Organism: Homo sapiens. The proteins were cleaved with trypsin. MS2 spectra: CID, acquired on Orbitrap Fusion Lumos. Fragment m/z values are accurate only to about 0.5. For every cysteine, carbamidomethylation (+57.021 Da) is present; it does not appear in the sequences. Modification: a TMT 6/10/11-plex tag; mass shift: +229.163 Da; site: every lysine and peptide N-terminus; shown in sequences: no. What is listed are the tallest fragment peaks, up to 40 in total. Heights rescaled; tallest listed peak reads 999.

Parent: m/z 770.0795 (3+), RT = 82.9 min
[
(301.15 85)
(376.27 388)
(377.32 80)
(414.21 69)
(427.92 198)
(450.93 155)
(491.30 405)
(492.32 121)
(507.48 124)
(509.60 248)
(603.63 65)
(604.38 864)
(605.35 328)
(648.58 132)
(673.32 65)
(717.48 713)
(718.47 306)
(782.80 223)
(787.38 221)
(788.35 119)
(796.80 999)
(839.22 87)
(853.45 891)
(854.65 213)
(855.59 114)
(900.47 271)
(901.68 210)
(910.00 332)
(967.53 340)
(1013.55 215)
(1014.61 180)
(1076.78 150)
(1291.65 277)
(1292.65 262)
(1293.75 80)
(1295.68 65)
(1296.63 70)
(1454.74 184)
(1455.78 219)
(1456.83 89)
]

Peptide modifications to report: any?
Modifications to report: none.

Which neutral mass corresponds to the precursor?
First m/z − 1.00728, then × 3: 2307.217 Da.

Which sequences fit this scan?
NAEENLIYDYHLIDK (confidence 0.99)

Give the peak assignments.
376.27	y1
377.32	y1 13C
427.92	y5²⁺
450.93	b6²⁺
491.30	y2
492.32	y2 13C
507.48	b7²⁺
509.60	y6²⁺
604.38	y3
605.35	y3 13C
648.58	y8²⁺
673.32	b4
717.48	y4
718.47	y4 13C
787.38	b5
788.35	b5 13C
796.80	b11²⁺
900.47	b6
1013.55	b7
1291.65	b9
1292.65	b9 13C
1295.68	y8
1454.74	b10